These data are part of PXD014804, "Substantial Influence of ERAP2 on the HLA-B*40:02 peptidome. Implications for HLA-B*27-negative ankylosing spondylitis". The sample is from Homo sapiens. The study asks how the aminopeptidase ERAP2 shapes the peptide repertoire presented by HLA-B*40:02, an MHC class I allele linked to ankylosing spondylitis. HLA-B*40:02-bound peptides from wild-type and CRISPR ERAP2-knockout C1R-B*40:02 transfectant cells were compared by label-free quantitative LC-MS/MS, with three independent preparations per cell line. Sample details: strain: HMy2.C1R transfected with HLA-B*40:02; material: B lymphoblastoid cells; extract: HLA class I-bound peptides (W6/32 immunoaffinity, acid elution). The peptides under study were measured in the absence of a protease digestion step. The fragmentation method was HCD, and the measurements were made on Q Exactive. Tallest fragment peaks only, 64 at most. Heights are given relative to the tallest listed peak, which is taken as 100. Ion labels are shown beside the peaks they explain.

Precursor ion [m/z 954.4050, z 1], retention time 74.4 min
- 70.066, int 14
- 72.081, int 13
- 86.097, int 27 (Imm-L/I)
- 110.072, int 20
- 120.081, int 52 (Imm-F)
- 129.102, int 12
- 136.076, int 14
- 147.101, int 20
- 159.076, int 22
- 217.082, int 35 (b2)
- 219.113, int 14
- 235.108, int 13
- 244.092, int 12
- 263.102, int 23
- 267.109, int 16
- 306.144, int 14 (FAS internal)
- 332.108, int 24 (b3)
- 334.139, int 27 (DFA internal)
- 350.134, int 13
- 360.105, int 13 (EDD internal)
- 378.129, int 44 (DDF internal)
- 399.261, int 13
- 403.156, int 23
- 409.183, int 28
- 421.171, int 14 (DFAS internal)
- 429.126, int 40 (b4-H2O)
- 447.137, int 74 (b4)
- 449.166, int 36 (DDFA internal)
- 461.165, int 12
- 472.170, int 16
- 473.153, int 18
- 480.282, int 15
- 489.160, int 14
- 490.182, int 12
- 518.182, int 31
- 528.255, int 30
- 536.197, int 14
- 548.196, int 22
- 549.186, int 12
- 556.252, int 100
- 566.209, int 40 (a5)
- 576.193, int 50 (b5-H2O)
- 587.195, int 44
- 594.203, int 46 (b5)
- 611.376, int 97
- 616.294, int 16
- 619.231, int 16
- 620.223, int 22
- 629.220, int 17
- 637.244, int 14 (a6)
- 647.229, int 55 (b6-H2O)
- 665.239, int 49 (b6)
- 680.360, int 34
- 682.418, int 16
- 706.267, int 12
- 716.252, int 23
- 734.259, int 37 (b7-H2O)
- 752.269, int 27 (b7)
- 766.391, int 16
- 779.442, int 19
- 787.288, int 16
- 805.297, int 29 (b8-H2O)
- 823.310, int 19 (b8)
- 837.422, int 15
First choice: SEDDFASAL
Estimated probability: 0.99
Competing matches: n/a
Chemical formula: C40H59N9O18 | Precursor error: -0.1 ppm | Bonds covered: 7 of 8 | Order not fixed by the main ion series: S1-E2